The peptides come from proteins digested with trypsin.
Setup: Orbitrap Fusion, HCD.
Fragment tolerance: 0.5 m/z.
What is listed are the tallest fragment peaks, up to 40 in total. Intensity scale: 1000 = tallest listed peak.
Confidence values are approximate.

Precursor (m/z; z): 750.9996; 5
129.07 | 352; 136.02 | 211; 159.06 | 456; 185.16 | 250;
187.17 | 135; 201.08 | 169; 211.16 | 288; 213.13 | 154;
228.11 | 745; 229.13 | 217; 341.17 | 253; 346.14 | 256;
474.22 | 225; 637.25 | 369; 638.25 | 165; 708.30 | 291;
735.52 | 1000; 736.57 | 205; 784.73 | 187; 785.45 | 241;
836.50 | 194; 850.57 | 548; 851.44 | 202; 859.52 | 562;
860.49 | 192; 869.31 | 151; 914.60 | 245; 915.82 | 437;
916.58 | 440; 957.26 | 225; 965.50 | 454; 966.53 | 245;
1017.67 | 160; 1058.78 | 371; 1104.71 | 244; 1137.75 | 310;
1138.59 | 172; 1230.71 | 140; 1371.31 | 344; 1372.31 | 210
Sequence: VQLVETVIKPALAN(deam)GTWVIGDRHDLSTQAYQGGGR
Est. probability: 0.70
Next best: VQLVETVIKPALANGTWVIGDRHDLSTQAYQGGGR as its M+1 isotope - 0.05
Deamidation and a 13C precursor both add about 1 Da.
Neutral mass: 3749.962 Da
Annotated peaks (top candidate): imm Y = 136.02, imm W = 159.06, b2-NH3 = 211.16, b2 = 228.11, b3 = 341.17, y4 = 346.14, y5 = 474.22, y6 = 637.25, y6 13C = 638.25, y7 = 708.30, y8 = 836.50, y16²⁺ = 859.52, y26³⁺ = 914.60, y17²⁺ = 915.82, y27³⁺ or y18-NH3²⁺ = 957.26, y18²⁺ = 965.50, b19²⁺ = 1017.67, y19²⁺ = 1058.78, y31³⁺ = 1104.71, y21²⁺ or y32³⁺ = 1137.75, y23²⁺ = 1230.71, y26²⁺ = 1371.31